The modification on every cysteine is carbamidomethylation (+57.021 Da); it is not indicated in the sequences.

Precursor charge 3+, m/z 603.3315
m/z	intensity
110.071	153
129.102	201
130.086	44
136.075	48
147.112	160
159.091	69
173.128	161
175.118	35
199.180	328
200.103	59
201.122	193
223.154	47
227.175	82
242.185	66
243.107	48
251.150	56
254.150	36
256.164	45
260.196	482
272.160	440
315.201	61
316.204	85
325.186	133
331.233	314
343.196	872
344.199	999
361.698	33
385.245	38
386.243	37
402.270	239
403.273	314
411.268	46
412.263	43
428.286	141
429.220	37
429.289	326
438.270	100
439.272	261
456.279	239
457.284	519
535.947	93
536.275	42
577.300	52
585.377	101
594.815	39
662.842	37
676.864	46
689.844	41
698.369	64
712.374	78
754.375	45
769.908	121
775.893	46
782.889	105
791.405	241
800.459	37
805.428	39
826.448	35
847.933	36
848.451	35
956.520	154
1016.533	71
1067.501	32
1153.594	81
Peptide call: IIWAK(+43.01)HSEVQQANLK
Estimated confidence: 0.85
Mods: carbamylation on K5 | Elemental formula: C81H130N24O23 | Calculated monoisotopic mass: 1806.9741 Da | Precursor mass error: -0.8 ppm | Share of listed intensity explained: 25% | Order not fixed by the main ion series: S7-E8, V9-N13
Peak identities: y2 260.196 | a2 199.180 | y13++ 791.405 | y1-H2O 129.102 | y1 147.112 | imm. H 110.071 | y13-NH3++ 782.889 | b2 227.175 | y10 1153.594 | y9 1016.533 | imm. W 159.091 | y2-H2O 242.185 | y12++ 698.369 | y10++ 577.300 | y1-NH3 130.086 | int(WAK(+43.01)) 429.220 | y11++ 662.842 | y7 800.459

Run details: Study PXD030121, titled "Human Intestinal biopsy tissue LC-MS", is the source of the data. Sample origin: Homo sapiens. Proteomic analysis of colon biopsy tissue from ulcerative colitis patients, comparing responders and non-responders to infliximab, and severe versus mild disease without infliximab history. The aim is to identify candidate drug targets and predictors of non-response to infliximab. Digestion protease: trypsin. The peptide ions were fragmented by HCD; the mass spectrometer was Orbitrap Exploris 480.